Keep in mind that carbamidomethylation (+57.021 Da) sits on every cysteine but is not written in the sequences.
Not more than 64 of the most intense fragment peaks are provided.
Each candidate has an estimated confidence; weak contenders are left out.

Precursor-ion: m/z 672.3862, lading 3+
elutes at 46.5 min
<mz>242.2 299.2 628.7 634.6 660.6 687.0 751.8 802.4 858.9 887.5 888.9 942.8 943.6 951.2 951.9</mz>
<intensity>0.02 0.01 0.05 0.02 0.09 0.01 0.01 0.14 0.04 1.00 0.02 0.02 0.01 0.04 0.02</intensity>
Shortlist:
* IQGITEQILTEALMQAKK (confidence 90%)
Formula: C88H155N23O28S | Calculated monoisotopic mass: 2014.1133 Da | Explained intensity: 83% | Bonds covered: 4 of 17 | Order taken from the database: T5-K18
Matched peaks: 887.5 y16^2+, 802.4 y14^2+, 858.9 y15^2+, 942.8 y17-H2O^2+, 242.2 b2, 951.9 y17^2+, 299.2 b3

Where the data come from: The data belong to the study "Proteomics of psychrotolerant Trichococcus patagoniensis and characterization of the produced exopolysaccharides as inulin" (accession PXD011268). The sample analysed here came from Trichococcus patagoniensis. The sample: strain: DSM 18806T; material: cells; treatment: growth at 0 °C; extract: French press lysate, in-gel tryptic digest; fraction: gel slice b. Cleaved with trypsin. How were the spectra acquired? On LTQ Orbitrap, using CID. Fragment m/z values are accurate only to about 0.5.